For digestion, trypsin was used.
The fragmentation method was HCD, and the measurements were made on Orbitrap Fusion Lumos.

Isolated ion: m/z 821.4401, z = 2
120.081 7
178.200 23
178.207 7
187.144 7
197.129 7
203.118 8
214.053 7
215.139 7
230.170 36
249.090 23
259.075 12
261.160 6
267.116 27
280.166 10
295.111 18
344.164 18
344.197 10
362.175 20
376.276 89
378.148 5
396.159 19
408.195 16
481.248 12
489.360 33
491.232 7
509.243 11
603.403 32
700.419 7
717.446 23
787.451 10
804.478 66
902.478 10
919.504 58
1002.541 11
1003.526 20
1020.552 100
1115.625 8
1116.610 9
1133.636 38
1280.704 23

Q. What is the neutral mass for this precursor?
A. 1640.866 Da, obtained as 2 × (m/z − 1.00728).

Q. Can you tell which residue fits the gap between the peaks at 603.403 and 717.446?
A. The interval measures 114.043 and matches asparagine (N), residue mass 114.043.

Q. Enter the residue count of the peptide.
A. The peptide is 12 residues long.

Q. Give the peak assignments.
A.
F immonium 120.08
a2 187.14
b2-H2O 197.13
b2 215.14
whole tag 230.17
int. TM(+15.99) 249.09
int. FL 261.16
int. M(+15.99)F-CO 267.12
int. M(+15.99)F 295.11
b3-H2O 344.16
b3 362.18
y1 376.28
int. TM(+15.99)F-H2O 378.15
int. TM(+15.99)F 396.16
int. M(+15.99)FL 408.20
a4 481.25
y2 489.36
b4-H2O 491.23
b4 509.24
y3 603.40
y4-NH3 700.42
y4 717.45
y5-NH3 787.45
y5 804.48
y6-NH3 902.48
y6 919.50
y7-H2O 1002.54
y7-NH3 1003.53
y7 1020.55
y8-H2O 1115.63
y8-NH3 1116.61
y8 1133.64
y9 1280.70

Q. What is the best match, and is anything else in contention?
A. {"LTM(+15.99)FLTDSNNIK(+229.16)": 0.99}

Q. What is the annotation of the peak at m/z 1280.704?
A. The ion y9 accounts for m/z 1280.704: the last 9 residues (FLTDSNNIK), charge 1+.

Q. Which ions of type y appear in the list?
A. y1, y2, y3, y4, y5, y6, y7, y8 and y9.

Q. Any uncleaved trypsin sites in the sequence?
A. No.